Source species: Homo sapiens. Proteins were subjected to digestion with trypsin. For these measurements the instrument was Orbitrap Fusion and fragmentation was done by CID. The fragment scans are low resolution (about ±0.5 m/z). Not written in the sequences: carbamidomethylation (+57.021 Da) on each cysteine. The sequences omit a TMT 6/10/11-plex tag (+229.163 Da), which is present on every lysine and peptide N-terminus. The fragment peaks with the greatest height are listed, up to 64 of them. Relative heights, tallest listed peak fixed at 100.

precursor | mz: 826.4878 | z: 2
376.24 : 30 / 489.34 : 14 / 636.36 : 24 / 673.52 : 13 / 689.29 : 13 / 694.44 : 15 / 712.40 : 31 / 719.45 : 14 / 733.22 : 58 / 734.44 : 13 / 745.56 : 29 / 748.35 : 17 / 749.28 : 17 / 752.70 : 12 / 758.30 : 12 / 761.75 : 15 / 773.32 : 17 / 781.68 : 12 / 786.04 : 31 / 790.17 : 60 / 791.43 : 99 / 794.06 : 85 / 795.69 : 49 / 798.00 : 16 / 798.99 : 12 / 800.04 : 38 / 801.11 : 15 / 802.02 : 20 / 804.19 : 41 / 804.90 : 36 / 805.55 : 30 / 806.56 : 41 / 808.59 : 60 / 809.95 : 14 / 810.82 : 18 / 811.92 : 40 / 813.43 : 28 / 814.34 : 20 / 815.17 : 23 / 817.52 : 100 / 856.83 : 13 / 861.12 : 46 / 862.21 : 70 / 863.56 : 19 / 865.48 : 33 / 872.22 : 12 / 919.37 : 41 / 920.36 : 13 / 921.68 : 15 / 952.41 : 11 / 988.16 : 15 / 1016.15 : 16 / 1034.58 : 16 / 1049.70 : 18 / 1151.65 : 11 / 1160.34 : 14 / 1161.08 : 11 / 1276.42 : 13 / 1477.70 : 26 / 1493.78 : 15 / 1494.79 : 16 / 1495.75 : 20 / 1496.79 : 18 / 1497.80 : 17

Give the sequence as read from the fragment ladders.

Neutral precursor mass: 1650.961 Da, from m/z 826.4878 at charge 2+.

Series: y; read from: C-terminus; start: water plus a proton (19.018):
y1 376.24: +357.22 = K(+229.16)
y2 489.34: +113.10 = L/I
y3 636.36: +147.02 = F
y4 749.28: +112.92 = L/I
y5 806.56: +57.28 = G
y6 919.37: +112.81 = L/I
y7 1034.58: +115.21 = D
Interval from the last y ion to the full peptide (MH+): 617.39 = a gap (residues unknown)

Putting the steps together: {617.39}DLGLFLK. This is not a full sequence. Read L as L or I.

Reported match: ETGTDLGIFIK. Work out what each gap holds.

Gap 617.39 -> (tmt)-ETGT (617.322)
Calculated mass 1650.960 Da; observed 1650.961 Da.

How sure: 0.99
Assigned peaks:
817.52	precursor-H2O²⁺
733.22	b5
919.37	y6
806.56	y5
376.24	y1
636.36	y3
749.28	y4
1034.58	y7
489.34	y2
920.36	y6 isotope